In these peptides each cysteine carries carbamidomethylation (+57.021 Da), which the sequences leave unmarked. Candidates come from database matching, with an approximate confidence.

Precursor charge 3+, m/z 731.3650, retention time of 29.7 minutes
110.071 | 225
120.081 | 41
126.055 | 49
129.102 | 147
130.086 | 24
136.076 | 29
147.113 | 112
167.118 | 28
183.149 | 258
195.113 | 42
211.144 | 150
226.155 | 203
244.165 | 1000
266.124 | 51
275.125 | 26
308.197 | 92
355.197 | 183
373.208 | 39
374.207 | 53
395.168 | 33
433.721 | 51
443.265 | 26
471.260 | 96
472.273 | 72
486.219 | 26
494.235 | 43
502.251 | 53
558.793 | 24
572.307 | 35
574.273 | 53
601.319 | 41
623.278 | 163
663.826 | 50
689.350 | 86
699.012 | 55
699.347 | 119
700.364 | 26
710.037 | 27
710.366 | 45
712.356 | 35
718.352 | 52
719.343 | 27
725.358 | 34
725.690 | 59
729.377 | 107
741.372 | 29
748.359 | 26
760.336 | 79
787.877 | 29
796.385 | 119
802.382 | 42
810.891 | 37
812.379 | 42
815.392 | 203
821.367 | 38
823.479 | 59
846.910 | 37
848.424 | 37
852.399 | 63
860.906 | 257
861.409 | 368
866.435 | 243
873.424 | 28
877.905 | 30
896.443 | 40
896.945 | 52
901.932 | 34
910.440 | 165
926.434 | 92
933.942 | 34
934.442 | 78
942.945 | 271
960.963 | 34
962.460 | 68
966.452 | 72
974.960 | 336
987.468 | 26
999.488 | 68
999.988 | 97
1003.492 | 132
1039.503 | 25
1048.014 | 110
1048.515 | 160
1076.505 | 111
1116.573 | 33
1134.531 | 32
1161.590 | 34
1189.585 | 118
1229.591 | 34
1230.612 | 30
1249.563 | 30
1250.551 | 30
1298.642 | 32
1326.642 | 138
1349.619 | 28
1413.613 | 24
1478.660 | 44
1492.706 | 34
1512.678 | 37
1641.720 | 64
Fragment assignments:
y1: 147.11
y2: 244.17
y3: 373.21
y4: 472.27
y5: 601.32
y6: 729.38
y7: 866.44
y7²⁺: 433.72
y8: 1003.49
y8²⁺: 502.25
y9: 1116.57
y9²⁺: 558.79
y10: 1230.61
y11²⁺: 689.35
y12: 1492.71
y13²⁺: 810.89
y14²⁺: 861.41
y15²⁺: 942.95
y16²⁺: 999.49
y17²⁺: 1048.01
y17³⁺: 699.01
b2: 195.11
b3: 308.20
b4: 471.26
b5: 572.31
b6: 700.36
b7: 815.39
b8: 962.46
b9: 1076.51
b10: 1189.59
b11: 1326.64
b11²⁺: 663.83
b13²⁺: 796.39
b14²⁺: 860.91
b15²⁺: 910.44
b16²⁺: 974.96
y1-H2O: 129.10
y1-NH3: 130.09
y2-H2O: 226.16
y3-H2O: 355.20
y6-NH3: 712.36
y7-H2O: 848.42
y13-NH3²⁺: 802.38
y15-H2O²⁺: 933.94
y15-NH3²⁺: 934.44
y17-NH3²⁺: 1039.50
b13-NH3²⁺: 787.88
b14-NH3²⁺: 852.40
b15-NH3²⁺: 901.93
b16-NH3²⁺: 966.45
a2: 167.12
a4: 443.27
a9: 1048.52
a10: 1161.59
p-H2O³⁺: 725.36
p-NH3³⁺: 725.69
PI-CO internal: 183.15
PI internal: 211.14
HQ internal: 266.12
HH internal: 275.13
PIY internal: 374.21
HQE internal: 395.17
QEVE internal: 486.22
HQEV internal: 494.24
imm H: 110.07
imm F: 120.08
imm Y: 136.08
y17³⁺+i: 699.35
y16²⁺+i: 999.99
Sequences that fit:
1. PPIYTQDFNLHHQEVEPK (99%)
Formula: C100H146N26O30 | Error: +1.5 ppm | Intensity explained: 84% | Backbone bonds with an ion: 17 of 17 | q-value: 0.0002 | Precursor neutral mass: 2191.073 Da | Termini: one end was not made by the enzyme | Order not shown by the fragments: none

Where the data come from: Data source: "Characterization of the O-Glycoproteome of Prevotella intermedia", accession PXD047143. Sample species: Prevotella intermedia ATCC 25611 = DSM 20706. Cells lysed and fractionated; SDS-PAGE into 12 gel segments, in-gel trypsin digestion; Dionex UHPLC with Orbitrap Fusion Lumos, FAIMS, HCD/CID/ETD/EThcD. Conditions of this sample: strain: ATCC 25611. Proteolytic enzyme: trypsin. Spectrometer: Orbitrap Fusion Lumos.